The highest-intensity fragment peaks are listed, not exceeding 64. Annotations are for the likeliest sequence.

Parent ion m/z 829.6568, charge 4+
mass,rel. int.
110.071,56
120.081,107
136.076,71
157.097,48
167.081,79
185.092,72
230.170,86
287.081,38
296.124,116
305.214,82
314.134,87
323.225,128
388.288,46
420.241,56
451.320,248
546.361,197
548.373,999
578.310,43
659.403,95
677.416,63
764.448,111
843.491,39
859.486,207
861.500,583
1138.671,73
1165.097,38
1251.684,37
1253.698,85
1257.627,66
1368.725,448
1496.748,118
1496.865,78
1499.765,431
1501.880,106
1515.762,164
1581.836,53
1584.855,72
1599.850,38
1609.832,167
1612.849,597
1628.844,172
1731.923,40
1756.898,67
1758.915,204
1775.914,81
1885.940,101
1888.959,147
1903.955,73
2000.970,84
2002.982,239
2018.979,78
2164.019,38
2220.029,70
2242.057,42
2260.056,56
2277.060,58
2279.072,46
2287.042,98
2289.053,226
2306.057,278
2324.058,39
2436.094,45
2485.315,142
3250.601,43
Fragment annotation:
451.320	y1 +K[+304.2071]
548.373	y2 +P
677.416	y3 +E
764.448	y4 +S
861.500	y5 +P
420.241	b1 +[+304.2071]-D
578.310	b3 +SA
1138.671	b5 +QK[+304.2071]
1253.698	b6 +D
1368.725	b7 +D
1515.762	b8 +M[+15.9949]
1628.844	b9 +I
1775.914	b10 +F
2324.058	b15
659.403	y3-H2O
843.491	y5-H2O
2260.056	b15-CH4SO
2306.057	b15-H2O
157.097	internal-PS-CO
167.081	internal-PS-H2O
185.092	internal-PS
296.124	internal-PSE-H2O
314.134	internal-PSE
120.081	imm(F)
305.214	tag ion
Sequence: [+304.2071]-DSAQK[+304.2071]DDM[+15.9949]IFEDC[+57.0215]GSMPSEPK[+304.2071]
Estimated probability: 65%
Lower-ranked matches: [+304.2071]-DSAQK[+304.2071]DDMIFEDC[+57.0215]GSM[+15.9949]PSEPK[+304.2071] (35%)
The site of the modification is ambiguous.
Protein: Sodium/potassium-transporting ATPase subunit beta-1 (Atp1b1, P07340)
Location: 114-134
Taxon: Rattus norvegicus
Neutral mass: 3314.598 Da

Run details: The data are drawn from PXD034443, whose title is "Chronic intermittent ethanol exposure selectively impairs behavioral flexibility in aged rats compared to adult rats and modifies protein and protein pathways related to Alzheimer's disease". Organism(s): Rattus norvegicus. Conditions of this sample: material: hippocampus; time: young adult (8 weeks old at start); tmt mix: ethanol gavage and water gavage rats; fraction: 15. Digestion of the proteins employed trypsin. Measured on Q Exactive HF.